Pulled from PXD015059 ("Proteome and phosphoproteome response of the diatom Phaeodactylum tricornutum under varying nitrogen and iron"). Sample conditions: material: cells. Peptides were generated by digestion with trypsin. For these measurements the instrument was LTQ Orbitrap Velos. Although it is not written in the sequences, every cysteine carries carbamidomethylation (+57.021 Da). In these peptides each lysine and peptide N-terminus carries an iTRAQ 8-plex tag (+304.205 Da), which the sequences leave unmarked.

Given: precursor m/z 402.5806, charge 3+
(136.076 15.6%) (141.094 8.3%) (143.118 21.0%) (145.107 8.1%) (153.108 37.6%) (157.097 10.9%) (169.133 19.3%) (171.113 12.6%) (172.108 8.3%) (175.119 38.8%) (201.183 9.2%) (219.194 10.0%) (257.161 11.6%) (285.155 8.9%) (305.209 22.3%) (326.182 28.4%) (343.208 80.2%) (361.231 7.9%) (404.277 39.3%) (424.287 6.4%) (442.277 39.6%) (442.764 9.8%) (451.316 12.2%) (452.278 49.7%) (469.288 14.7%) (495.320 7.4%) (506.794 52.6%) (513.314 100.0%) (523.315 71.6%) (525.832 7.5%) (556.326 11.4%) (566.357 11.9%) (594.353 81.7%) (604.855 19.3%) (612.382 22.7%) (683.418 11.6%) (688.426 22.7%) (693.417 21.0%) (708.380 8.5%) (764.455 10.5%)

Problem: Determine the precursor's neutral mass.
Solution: 1204.720 Da, which is the difference m/z − 1.00728 multiplied by 3.

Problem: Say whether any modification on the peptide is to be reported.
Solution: Modifications to report: none.

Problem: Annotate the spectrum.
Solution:
y1 +R: 175.12
y3 +PA: 343.21
y3++: 172.11
y4 +V: 442.28
y5 +A: 513.31
y5++: 257.16
y6 +V: 612.38
y7 +A: 683.42
b1 +F: 452.28
b2 +A: 523.32
b3 +A: 594.35
b4 +V: 693.42
b5 +A: 764.46
y3-NH3: 326.18
a1: 424.29
a2: 495.32
a3: 566.36
int AV-CO: 143.12
int AV: 171.11

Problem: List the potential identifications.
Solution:
#1 FAAVAVPAR (99%)

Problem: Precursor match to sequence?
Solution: Expected m/z 402.5818; deviation -2.9 ppm.

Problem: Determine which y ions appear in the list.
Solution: y1, y3, y4, y5, y6 and y7.